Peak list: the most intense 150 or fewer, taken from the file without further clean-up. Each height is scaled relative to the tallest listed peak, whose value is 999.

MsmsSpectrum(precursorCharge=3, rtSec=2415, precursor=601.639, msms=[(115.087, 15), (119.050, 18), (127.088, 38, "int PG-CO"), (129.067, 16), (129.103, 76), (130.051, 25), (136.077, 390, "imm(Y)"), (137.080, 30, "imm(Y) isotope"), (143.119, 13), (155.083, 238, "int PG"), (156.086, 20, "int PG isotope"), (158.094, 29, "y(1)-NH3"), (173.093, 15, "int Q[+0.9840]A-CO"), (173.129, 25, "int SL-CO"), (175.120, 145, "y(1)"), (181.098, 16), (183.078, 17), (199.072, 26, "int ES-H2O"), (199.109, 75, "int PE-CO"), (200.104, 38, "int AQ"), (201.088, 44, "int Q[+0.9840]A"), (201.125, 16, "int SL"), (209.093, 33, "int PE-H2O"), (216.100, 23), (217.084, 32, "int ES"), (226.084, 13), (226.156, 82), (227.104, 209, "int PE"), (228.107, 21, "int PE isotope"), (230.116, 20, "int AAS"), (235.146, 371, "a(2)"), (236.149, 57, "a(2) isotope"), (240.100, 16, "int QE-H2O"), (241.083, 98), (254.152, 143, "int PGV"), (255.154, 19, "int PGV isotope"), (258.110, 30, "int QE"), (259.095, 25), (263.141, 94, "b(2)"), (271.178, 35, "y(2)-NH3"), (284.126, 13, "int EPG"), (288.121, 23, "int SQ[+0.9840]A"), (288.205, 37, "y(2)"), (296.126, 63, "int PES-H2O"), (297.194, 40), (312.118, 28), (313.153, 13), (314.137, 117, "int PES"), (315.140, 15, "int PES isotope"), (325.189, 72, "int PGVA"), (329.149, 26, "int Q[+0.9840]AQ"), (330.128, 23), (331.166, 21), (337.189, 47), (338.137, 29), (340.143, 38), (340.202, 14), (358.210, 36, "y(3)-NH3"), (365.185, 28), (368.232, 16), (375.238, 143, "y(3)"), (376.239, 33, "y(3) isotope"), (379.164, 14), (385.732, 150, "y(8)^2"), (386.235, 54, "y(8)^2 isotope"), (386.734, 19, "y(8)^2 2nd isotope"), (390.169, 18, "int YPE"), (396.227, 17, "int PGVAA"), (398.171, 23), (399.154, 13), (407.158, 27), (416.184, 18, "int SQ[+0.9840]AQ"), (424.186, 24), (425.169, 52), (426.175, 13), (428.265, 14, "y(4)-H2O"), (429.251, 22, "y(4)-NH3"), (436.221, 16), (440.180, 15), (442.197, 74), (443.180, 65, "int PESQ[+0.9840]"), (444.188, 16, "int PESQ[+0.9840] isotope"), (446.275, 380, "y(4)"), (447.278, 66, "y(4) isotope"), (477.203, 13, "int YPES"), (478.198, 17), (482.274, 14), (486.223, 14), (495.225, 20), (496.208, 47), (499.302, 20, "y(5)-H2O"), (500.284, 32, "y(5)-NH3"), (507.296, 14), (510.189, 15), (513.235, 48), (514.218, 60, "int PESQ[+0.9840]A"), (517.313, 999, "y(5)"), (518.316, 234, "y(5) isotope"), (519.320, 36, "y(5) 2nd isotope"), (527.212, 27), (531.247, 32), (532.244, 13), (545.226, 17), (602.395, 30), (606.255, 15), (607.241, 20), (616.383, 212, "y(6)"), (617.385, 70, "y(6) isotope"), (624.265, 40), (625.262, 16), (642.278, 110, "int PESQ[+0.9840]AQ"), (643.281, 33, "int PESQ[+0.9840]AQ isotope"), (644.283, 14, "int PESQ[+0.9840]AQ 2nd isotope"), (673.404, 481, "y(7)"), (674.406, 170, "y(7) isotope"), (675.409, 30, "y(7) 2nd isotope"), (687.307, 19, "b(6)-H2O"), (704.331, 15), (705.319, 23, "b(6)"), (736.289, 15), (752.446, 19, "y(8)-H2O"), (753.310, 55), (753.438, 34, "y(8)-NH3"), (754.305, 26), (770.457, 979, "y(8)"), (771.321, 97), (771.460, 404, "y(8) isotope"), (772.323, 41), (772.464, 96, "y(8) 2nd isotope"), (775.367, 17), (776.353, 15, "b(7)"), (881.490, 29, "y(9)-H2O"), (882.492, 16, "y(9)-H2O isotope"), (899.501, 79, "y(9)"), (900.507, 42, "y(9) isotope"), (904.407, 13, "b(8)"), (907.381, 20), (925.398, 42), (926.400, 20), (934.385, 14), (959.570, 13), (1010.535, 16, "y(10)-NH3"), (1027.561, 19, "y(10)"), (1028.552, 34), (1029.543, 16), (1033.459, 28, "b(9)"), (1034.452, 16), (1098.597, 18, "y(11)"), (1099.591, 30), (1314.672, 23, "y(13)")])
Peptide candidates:
* VYPESQ[+0.9840]AQEPGVAASLR (fairly high, 90%)
* VYPESQAQ[+0.9840]EPGVAASLR (very low, 10%)
Localization is not certain.
Modified residues: deamidation on Q6 | Monoisotopic mass: 1801.8846 Da | Cleavages seen: 13 of 16 | Protein match: Follistatin-related protein 4 (FSTL4, Q6MZW2) | Location: 345-361 | Taxon: Homo sapiens

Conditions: Species sampled: Homo sapiens. Cleavage enzyme: trypsin. Peptide fragmentation: HCD.